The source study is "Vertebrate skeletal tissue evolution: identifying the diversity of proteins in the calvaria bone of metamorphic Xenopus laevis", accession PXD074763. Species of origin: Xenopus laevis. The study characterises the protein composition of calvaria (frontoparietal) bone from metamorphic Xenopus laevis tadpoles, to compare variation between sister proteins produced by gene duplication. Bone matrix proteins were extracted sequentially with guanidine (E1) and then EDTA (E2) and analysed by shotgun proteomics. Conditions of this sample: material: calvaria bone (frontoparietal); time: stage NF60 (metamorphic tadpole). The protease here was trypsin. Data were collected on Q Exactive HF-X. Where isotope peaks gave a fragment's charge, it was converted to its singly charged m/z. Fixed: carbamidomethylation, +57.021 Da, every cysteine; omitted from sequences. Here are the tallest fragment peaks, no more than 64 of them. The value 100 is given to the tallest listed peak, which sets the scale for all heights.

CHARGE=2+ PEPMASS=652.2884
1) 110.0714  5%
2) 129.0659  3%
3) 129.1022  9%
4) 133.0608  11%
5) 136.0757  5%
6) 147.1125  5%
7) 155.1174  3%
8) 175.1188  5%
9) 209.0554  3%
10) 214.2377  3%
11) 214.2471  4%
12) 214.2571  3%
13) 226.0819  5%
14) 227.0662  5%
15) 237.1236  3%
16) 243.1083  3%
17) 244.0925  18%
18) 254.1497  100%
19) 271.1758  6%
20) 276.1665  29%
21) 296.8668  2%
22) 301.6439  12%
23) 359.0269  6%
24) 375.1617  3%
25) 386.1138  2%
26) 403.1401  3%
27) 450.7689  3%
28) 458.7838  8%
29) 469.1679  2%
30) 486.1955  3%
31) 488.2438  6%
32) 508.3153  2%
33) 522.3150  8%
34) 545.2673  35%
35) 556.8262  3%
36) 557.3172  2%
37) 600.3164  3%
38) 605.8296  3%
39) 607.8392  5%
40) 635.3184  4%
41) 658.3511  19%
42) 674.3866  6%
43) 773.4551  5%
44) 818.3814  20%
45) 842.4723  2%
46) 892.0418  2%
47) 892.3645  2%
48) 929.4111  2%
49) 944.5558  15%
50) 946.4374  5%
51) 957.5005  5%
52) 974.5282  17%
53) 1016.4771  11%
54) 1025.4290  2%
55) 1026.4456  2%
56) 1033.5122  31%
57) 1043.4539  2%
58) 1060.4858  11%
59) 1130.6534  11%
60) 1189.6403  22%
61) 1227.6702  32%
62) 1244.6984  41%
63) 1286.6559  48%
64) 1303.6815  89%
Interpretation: DQNQCLGPDTR (confident)
Mods: only the fixed ones
Error: -0.0 ppm
Intensity explained: 23%
Observed mass: 1302.562 Da
Explained peaks:
175.1188 y1
226.0819 b2-H2O
227.0662 b2-NH3
244.0925 b2
276.1665 y2
403.1401 int NQC
469.1679 b4-NH3
486.1955 b4
488.2438 y4
545.2673 y5
658.3511 y6
818.3814 y7
929.4111 y8-NH3
946.4374 y8
1043.4539 y9-NH3
1060.4858 y9